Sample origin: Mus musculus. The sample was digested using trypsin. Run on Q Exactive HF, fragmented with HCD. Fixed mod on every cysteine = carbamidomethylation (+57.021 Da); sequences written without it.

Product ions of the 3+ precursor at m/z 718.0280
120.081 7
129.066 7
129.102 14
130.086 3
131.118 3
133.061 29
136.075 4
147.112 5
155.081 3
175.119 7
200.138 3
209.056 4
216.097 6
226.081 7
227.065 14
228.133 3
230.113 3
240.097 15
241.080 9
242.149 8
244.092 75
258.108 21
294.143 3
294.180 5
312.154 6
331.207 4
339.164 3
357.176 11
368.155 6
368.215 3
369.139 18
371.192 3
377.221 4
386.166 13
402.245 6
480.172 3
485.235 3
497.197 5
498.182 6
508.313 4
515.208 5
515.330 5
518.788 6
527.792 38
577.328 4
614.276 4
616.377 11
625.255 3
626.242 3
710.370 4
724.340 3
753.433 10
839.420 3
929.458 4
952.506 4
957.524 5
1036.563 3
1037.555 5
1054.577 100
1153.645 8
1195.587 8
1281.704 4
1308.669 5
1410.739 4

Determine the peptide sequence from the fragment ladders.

The precursor at m/z 718.0280, charge 3+, has a neutral mass of 2151.062 Da.

y series, read from the C-terminus, starting from water plus a proton (19.018):
y1 175.119: +156.101 = R
y ion 331.207: +156.088 = a gap consistent with R, or G + V
y ion 402.245: +71.038 = A
y ion 515.330: +113.085 = L/I
y ion 616.377: +101.047 = T
y ion 753.433: +137.056 = H
y ion 957.524: +204.091 = a gap consistent with F + G
y ion 1054.577: +97.053 = P
y ion 1153.645: +99.068 = V
y ion 1281.704: +128.059 = Q
y ion 1410.739: +129.035 = E
Whole peptide (MH+) minus the last y ion: 741.33 = a stretch that the mass alone does not identify

b ladder as read from the N-terminus, with a proton (1.007) as the base:
b2 244.092: +243.085 = a gap consistent with D + Q, or E + N, or G + W
b3 357.176: +113.084 = L/I
b4 485.235: +128.059 = Q
b5 614.276: +129.041 = E

Between the cleavages of b 614.276 and y 1410.739, by the precursor mass: 128.06 = Q

So far the sequence reads (243.085 Da)LQEQEQVP(204.091 Da)HTLA(156.088 Da)R, with masses in place of the unread parts. I and L are not distinguished.

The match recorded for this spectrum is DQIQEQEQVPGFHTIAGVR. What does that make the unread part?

243.085 Da is DQ, whose residues add up to 243.086.
204.091 Da is GF, whose residues add up to 204.090.
156.088 Da is GV, whose residues add up to 156.090.
Whole peptide: calculated 2151.071 Da, measured 2151.062.

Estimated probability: 0.99
Assignments:
120.081: Imm-F
129.066: int AG
155.081: int PG
175.119: y1
200.138: int QV-28
216.097: a2
226.081: b2-18
227.065: b2-17
228.133: int QV
230.113: int QE-28
240.097: int QE-18
242.149: int QI
244.092: b2
258.108: int QE
331.207: y3
339.164: b3-18
357.176: b3
368.155: int QEQ-18
368.215: y7-18^2
371.192: int IQE
377.221: y7^2
386.166: int QEQ
402.245: y4
485.235: b4
515.208: int QEQE
515.330: y5
518.788: y10-18^2
527.792: y10^2
577.328: y11^2
614.276: b5
616.377: y6
753.433: y7
957.524: y9
1036.563: y10-18
1037.555: y10-17
1054.577: y10
1153.645: y11
1281.704: y12
1410.739: y13
Further peaks fit a co-eluting peptide: KLNELESDLTFK, charge 2, m/z 718.88; its peaks: y1 147.112, y2 294.180, y4 508.313, y6 710.370, b8 929.458, y10 1195.587, y11 1308.669